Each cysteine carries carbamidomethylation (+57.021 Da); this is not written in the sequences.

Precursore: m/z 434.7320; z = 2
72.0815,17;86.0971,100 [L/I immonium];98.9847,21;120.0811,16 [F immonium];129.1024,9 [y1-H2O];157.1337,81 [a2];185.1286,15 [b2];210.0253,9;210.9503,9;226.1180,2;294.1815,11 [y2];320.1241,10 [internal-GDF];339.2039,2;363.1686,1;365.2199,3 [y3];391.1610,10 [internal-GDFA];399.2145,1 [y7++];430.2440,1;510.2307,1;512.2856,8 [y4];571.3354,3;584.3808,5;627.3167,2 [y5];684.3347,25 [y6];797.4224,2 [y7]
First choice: ALGDFAFK
Assignment confidence: very strong
Could also be: none
PTMs: none
Chemical formula: C42H61N9O11
Monoisotopic mass: 867.4491 Da
Precursor mass error: +0.5 ppm
Cleavages seen: 6 of 7
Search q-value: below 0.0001
Species: Caenorhabditis elegans
Observed mass: 867.449 Da
Order not fixed by the main ion series: F7-K8

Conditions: The biological material was derived from Caenorhabditis elegans. Recorded for this sample: material: whole worms; extract: tryptic digest of worm lysate. The proteins were cleaved with trypsin. MS instrument: Q Exactive.